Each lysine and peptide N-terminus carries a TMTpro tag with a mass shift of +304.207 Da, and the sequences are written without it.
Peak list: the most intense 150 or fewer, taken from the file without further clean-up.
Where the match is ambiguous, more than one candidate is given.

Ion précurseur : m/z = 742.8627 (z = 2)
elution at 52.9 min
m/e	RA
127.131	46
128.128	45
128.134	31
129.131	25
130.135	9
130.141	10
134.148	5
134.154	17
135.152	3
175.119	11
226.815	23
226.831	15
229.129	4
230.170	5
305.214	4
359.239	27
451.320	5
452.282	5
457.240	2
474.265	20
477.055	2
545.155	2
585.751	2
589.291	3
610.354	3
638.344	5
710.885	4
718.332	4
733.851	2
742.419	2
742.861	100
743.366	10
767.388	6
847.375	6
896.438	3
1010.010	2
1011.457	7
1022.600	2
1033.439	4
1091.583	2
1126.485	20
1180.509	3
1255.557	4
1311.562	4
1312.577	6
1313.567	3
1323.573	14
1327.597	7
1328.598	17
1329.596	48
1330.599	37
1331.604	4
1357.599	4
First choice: FGEEEDDIAR
Probability: 0.99
Modified residues: only the fixed ones
Molecular formula: C57[13C]7H98N14[15N]2O24
Calculated mass: 1483.7115 Da
Error: -0.5 ppm
Explained intensity: 67%
Cleavages seen: 7 of 9
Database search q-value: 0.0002
Observed mass: 1483.711 Da
Order not shown by the fragments: G2-E3, I8-A9
What each peak is: {"127.131": "reporter", "128.128": "reporter", "128.134": "reporter", "129.131": "reporter", "130.135": "reporter", "130.141": "reporter", "134.148": "reporter", "134.154": "reporter", "135.152": "reporter", "175.119": "y1", "229.129": "y2-NH3", "305.214": "whole tag", "359.239": "y3", "452.282": "b1", "457.240": "y4-NH3", "474.265": "y4", "589.291": "y5", "610.354": "a3", "638.344": "b3", "718.332": "y6", "733.851": "prec-H2O++", "742.861": "prec++", "743.366": "prec++ iso1", "767.388": "b4", "847.375": "y7", "896.438": "b5", "1011.457": "b6", "1033.439": "y9", "1126.485": "b7"}

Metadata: Cleavage enzyme: trypsin. Instrument of acquisition: Orbitrap Fusion Lumos.